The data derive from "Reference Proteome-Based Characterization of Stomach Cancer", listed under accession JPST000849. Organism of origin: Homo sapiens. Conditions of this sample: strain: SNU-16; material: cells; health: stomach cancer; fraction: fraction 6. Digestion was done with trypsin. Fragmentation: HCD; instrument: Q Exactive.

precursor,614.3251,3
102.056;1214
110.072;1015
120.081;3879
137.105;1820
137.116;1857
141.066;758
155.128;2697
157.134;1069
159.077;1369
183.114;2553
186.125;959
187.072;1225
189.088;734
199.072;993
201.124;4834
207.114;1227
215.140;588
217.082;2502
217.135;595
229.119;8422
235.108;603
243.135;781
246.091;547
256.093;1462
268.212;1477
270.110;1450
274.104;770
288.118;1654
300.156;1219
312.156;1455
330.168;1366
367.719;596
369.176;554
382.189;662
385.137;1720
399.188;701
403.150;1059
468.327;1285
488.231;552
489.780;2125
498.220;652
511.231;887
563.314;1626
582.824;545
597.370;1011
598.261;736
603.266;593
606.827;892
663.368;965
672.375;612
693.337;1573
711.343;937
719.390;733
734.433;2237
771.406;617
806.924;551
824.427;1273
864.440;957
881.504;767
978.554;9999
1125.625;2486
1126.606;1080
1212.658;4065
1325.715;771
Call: IDASELSFPFHESILK(+8.01)
Probability correct: 0.99
Alternatives: -
PTMs: a heavy SILAC label on K16
Intensity explained: 83%
Backbone bonds with an ion: 13 of 15
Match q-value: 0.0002
Fragment annotation:
102.056;1214 (E immonium)
110.072;1015 (H immonium)
120.081;3879 (F immonium)
137.105;1820 (unknown)
137.116;1857 (y1-H2O)
141.066;758 (internal AS-H2O)
155.128;2697 (y1)
157.134;1069 (unknown)
159.077;1369 (internal AS)
183.114;2553 (unknown)
186.125;959 (unknown)
187.072;1225 (internal DA)
189.088;734 (internal SE-CO)
199.072;993 (internal SE-H2O)
201.124;4834 (a2)
207.114;1227 (internal SF-CO)
215.140;588 (internal EL-CO)
217.082;2502 (internal SE)
217.135;595 (unknown)
229.119;8422 (b2)
235.108;603 (internal SF)
243.135;781 (internal EL)
246.091;547 (unknown)
256.093;1462 (internal DAS-H2O)
268.212;1477 (y2)
270.110;1450 (internal ASE-H2O)
274.104;770 (internal DAS)
288.118;1654 (internal ASE)
300.156;1219 (b3)
312.156;1455 (internal SEL-H2O)
330.168;1366 (internal SEL)
367.719;596 (y6^2)
369.176;554 (b4-H2O)
382.189;662 (internal PFH)
385.137;1720 (unknown)
399.188;701 (unknown)
403.150;1059 (internal DASE)
468.327;1285 (y4)
488.231;552 (unknown)
489.780;2125 (y8^2)
498.220;652 (b5-H2O)
511.231;887 (internal PFHE)
563.314;1626 (y9^2)
582.824;545 (unknown)
597.370;1011 (y5)
598.261;736 (internal PFHES)
603.266;593 (unknown)
606.827;892 (y10^2)
663.368;965 (y11^2)
672.375;612 (unknown)
693.337;1573 (unknown)
711.343;937 (internal PFHESI)
719.390;733 (y12-NH3^2)
734.433;2237 (y6)
771.406;617 (y13^2)
806.924;551 (y14^2)
824.427;1273 (unknown)
864.440;957 (y15^2)
881.504;767 (y7)
978.554;9999 (y8)
1125.625;2486 (y9)
1126.606;1080 (unknown)
1212.658;4065 (y10)
1325.715;771 (unknown)